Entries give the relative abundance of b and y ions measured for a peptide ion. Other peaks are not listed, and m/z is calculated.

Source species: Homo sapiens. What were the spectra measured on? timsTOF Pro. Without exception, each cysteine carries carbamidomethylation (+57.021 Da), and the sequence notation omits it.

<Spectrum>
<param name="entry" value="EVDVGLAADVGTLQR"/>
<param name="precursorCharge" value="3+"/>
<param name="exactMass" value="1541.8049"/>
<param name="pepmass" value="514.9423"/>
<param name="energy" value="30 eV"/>
<mz>303.1775 344.1452 500.2351 517.3093 574.3307 613.3192 673.3992 684.3563 755.3934 788.4261 859.4632 870.4203 930.5003 1100.6058</mz>
<ab>25 23 25 37 100 40 16 11 17 15 24 20 7 30</ab>
<label>"y2" "b3" "b5" "y4" "y5" "b6" "y6" "b7" "b8" "y7" "y8" "b9" "y9" "y11"</label>
</Spectrum>

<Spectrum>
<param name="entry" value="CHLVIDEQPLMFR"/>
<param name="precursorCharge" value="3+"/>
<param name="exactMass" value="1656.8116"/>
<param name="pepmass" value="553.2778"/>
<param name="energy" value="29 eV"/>
<mz>298.0968 332.1860 411.1809 453.2278 510.2493 566.3119 623.3334 624.3263 663.3647 738.3604 791.4233 867.4029 995.4615</mz>
<ab>50 64 62 52 48 47 26 42 100 21 64 57 13</ab>
<label>"b2" "y5++" "b3" "y3" "b4" "y4" "b5" "y10++" "y5" "b6" "y6" "b7" "b8"</label>
</Spectrum>

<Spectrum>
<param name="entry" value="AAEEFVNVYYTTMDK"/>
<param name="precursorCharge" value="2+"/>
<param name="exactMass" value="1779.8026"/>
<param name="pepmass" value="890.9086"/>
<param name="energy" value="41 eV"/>
<mz>262.1397 272.1241 393.1802 548.2351 595.2756 647.3035 758.3389 860.4149 921.4022 1020.4706 1134.5135 1233.5820 1287.5892 1380.6504 1509.6930 1634.7043</mz>
<ab>100 72 62 61 76 46 36 63 71 78 39 78 45 82 31 16</ab>
<label>"y2" "b3" "y3" "b5" "y5" "b6" "y6" "b8" "y7" "y8" "y9" "y10" "b11" "y11" "y12" "b14"</label>
</Spectrum>

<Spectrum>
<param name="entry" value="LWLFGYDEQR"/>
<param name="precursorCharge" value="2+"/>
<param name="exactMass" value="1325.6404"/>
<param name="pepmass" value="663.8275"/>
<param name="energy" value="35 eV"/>
<mz>300.1707 413.2547 432.2201 547.2471 617.3446 710.3104 767.3318 914.4003 1027.4844 1213.5636</mz>
<ab>69 4 73 55 43 27 100 91 89 4</ab>
<label>"b2" "b3" "y3" "y4" "b5" "y5" "y6" "y7" "y8" "y9"</label>
</Spectrum>

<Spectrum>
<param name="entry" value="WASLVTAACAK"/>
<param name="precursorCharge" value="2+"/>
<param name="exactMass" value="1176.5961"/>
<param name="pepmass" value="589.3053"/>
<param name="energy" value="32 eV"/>
<mz>218.1499 345.1557 449.2177 520.2548 621.3025 720.3709 833.4550 920.4870 991.5241</mz>
<ab>100 61 45 42 61 39 22 92 23</ab>
<label>"y2" "b3" "y4" "y5" "y6" "y7" "y8" "y9" "y10"</label>
</Spectrum>